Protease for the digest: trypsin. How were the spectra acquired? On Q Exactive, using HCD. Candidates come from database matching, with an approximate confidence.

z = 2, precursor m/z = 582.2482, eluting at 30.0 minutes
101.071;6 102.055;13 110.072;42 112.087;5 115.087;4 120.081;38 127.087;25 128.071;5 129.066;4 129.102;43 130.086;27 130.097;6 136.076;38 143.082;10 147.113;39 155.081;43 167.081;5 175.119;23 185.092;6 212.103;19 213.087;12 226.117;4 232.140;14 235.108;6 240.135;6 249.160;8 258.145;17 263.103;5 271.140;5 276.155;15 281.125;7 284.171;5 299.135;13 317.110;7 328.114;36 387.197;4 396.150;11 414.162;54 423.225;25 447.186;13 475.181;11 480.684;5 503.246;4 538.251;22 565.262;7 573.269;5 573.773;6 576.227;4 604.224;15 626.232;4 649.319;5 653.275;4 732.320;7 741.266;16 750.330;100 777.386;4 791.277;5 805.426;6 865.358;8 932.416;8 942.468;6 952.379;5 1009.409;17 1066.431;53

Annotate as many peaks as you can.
[(750.330, "y(6)"), (414.162, "b(5)"), (1066.431, "y(10)"), (129.102, "y(1)-H2O"), (155.081, "b(2)"), (147.113, "y(1)"), (120.081, "immonium F"), (328.114, "DPD internal"), (130.086, "y(1)-NH3"), (127.087, "a(2)"), (423.225, "y(3)"), (538.251, "y(4)"), (212.103, "b(3)"), (258.145, "y(2)-H2O"), (1009.409, "y(9)"), (741.266, "b(8)"), (276.155, "y(2)"), (604.224, "PDDFE internal"), (299.135, "b(4)"), (102.055, "immonium E"), (213.087, "DP internal"), (475.181, "PDDF internal"), (396.150, "b(5)-H2O"), (865.358, "y(7)"), (281.125, "b(4)-H2O"), (317.110, "GGSD internal"), (732.320, "y(6)-H2O"), (235.108, "DF-CO internal"), (185.092, "DP-CO internal"), (271.140, "a(4)"), (263.103, "DF internal"), (952.379, "y(8)"), (653.275, "y(5)")]

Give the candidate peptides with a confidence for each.
#1 PGGSDPDDFEK 0.99

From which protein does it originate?
Small ribosomal subunit protein eS7 (RpS7, Q9VA91), residues 10 to 20 (other genes whose proteins hold it: 1).

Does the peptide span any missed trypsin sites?
Missed cleavages: none.